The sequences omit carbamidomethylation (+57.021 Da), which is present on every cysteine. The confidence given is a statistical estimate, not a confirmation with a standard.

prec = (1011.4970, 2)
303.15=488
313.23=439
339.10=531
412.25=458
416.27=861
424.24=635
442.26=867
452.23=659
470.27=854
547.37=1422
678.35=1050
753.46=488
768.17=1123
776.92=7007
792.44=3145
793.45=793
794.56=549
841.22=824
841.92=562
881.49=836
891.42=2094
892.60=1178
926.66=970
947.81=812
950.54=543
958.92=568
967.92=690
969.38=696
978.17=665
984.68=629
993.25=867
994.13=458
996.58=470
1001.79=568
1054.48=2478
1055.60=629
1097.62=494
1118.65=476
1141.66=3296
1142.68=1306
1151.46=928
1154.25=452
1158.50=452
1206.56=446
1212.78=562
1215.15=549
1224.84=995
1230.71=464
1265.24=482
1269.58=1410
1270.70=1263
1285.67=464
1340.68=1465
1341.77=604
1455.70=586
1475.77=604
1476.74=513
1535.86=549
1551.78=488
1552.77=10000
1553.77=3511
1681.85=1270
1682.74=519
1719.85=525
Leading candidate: GLGLEPN[+0.9840]AQSYVNMMLGAR (very strong, 98%)
PTMs: deamidation on N7
Formula: C86H140N24O28S2
Theoretical neutral mass: 2020.9710 Da
Error: +4.2 ppm
Intensity explained: 77%
Bonds covered: 14 of 18
Taxon: Trypanosoma brucei
Precursor neutral mass: 2020.979 Da
Order not fixed by the main ion series: G1-L2, G3-L4, G17-R19
Fragment assignments:
303.15=488 "y3"
313.23=439 "a4"
339.10=531 "?"
412.25=458 "?"
416.27=861 "y4"
424.24=635 "?"
442.26=867 "a5"
452.23=659 "b5-H2O"
470.27=854 "b5"
547.37=1422 "y5"
678.35=1050 "y6"
753.46=488 "b8"
768.17=1123 "y14-H2O++"
776.92=7007 "y14++"
792.44=3145 "y7"
793.45=793 "y7 M+1"
794.56=549 "?"
841.22=824 "?"
841.92=562 "?"
881.49=836 "b9"
891.42=2094 "y8"
892.60=1178 "y8 M+1"
926.66=970 "y17++"
947.81=812 "?"
950.54=543 "b10-H2O"
958.92=568 "?"
967.92=690 "?"
969.38=696 "?"
978.17=665 "?"
984.68=629 "?"
993.25=867 "?"
994.13=458 "?"
996.58=470 "?"
1001.79=568 "?"
1054.48=2478 "y9"
1055.60=629 "y9 M+1"
1097.62=494 "?"
1118.65=476 "?"
1141.66=3296 "y10"
1142.68=1306 "y10 M+1"
1151.46=928 "?"
1154.25=452 "?"
1158.50=452 "?"
1206.56=446 "?"
1212.78=562 "?"
1215.15=549 "?"
1224.84=995 "?"
1230.71=464 "b12"
1265.24=482 "?"
1269.58=1410 "y11"
1270.70=1263 "y11 M+1"
1285.67=464 "?"
1340.68=1465 "y12"
1341.77=604 "y12 M+1"
1455.70=586 "y13"
1475.77=604 "b14"
1476.74=513 "b14 M+1"
1535.86=549 "y14-NH3"
1551.78=488 "?"
1552.77=10000 "y14"
1553.77=3511 "y14 M+1"
1681.85=1270 "y15"
1682.74=519 "y15 M+1"
1719.85=525 "b16"

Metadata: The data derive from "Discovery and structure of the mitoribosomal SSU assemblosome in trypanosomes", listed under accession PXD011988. Origin (species): Trypanosoma brucei brucei TREU927. Sample conditions: strain: TREU927; material: affinity-purified mitoribosomal small subunit assembly intermediate. Digestion of the proteins employed trypsin. Mass spectrometer: LTQ Orbitrap Elite. Fragment m/z values are accurate only to about 0.5.